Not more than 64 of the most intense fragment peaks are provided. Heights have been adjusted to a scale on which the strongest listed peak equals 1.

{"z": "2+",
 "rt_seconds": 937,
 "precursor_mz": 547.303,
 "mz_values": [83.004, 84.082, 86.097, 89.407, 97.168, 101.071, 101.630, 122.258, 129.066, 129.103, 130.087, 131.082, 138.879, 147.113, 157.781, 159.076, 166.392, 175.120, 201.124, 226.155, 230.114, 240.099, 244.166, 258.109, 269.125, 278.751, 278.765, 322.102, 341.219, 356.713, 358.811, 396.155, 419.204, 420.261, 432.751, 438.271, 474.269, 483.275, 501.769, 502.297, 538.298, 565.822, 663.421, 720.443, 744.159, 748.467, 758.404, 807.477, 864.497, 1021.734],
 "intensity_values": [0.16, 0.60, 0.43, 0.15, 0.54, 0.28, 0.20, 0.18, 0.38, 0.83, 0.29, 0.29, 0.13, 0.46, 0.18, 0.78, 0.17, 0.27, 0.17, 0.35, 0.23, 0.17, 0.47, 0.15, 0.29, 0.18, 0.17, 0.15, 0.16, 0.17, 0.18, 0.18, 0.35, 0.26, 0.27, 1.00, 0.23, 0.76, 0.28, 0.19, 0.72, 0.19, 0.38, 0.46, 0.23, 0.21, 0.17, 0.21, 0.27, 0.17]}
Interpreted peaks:
ion	m/z
y(4)	438.271
y(1)-H2O	129.103
int. TG	159.076
y(10)++	483.275
parent-H2O++	538.298
Imm-K-NH3	84.082
y(2)	244.166
y(1)	147.113
y(7)	720.443
b(2)	129.066
y(6)	663.421
y(2)-H2O	226.155
int. TG-CO	131.082
y(1)-NH3	130.087
b(4)-H2O	269.125
a(2)	101.071
y(9)	864.497
y(9)++	432.751
y(4)-H2O	420.261
y(10)-H2O++	474.269
b(3)	230.114
y(8)	807.477
y(3)	341.219
Call: GATGSGPKPPPK (99%)
Modified residues: none | Share of listed intensity explained: 64% | Cleavages seen: 9 of 11 | Precursor neutral mass: 1092.591 Da | Order not shown by the fragments: G1-A2, P7-K8

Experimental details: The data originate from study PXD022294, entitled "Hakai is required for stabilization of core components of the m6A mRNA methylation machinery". Species sampled: Drosophila melanogaster. Conditions of this sample: strain: S2R+; material: cells; genotype: control knockdown (lacZ dsRNA). The protease used was trypsin. Fragmentation: HCD; instrument: Q Exactive Plus.